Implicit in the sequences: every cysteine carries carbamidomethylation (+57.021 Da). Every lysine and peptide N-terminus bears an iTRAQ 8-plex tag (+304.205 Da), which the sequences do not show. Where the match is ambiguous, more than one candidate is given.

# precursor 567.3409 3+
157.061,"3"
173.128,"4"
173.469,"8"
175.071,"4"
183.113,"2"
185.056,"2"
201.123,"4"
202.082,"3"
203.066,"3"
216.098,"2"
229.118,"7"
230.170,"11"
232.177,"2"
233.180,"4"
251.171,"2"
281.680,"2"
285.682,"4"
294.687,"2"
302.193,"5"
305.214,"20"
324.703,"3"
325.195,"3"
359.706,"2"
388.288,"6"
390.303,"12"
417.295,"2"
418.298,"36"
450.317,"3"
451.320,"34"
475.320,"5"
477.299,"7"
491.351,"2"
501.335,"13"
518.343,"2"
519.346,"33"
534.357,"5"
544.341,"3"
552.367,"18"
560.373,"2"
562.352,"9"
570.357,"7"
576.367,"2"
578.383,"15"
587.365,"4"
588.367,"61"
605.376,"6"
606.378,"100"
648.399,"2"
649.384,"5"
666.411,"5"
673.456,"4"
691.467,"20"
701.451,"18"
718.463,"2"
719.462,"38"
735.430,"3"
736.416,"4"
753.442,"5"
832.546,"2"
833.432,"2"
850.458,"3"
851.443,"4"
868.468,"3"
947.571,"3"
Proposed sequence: LTSIIDSNTK (99%)
Modifications: only the fixed ones | Calculated monoisotopic mass: 1698.9977 Da | Precursor error: +1.8 ppm | Explained intensity: 82% | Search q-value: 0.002 | Protein match: Styryl dye vacuolar localization protein 3 (SVL3, Q03088) | Residues: 100-109 | Organism: Saccharomyces cerevisiae | Residues the ladder does not order: none
Fragment ions:
173.128 → SI-CO internal
175.071 → DS-CO internal
183.113 → SI-H2O internal
185.056 → DS-H2O internal
201.123 → SI internal
202.082 → SN internal
203.066 → DS internal
216.098 → NT internal
229.118 → ID internal
305.214 → tag ion
324.703 → y3-H2O++
325.195 → y3-NH3++
390.303 → a1+
418.298 → b1+
451.320 → y1+
491.351 → a2+
501.335 → b2-H2O+
519.346 → b2+
534.357 → y2-H2O+
552.367 → y2+
578.383 → a3+
588.367 → b3-H2O+
606.378 → b3+
648.399 → y3-H2O+
649.384 → y3-NH3+
666.411 → y3+
691.467 → a4+
701.451 → b4-H2O+
719.462 → b4+
735.430 → y4-H2O+
736.416 → y4-NH3+
753.442 → y4+
832.546 → b5+
850.458 → y5-H2O+
851.443 → y5-NH3+
868.468 → y5+
947.571 → b6+

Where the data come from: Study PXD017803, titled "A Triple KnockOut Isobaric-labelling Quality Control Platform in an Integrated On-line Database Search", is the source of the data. The sample material stems from Saccharomyces cerevisiae. The enzyme used for digestion was trypsin. These are HCD spectra.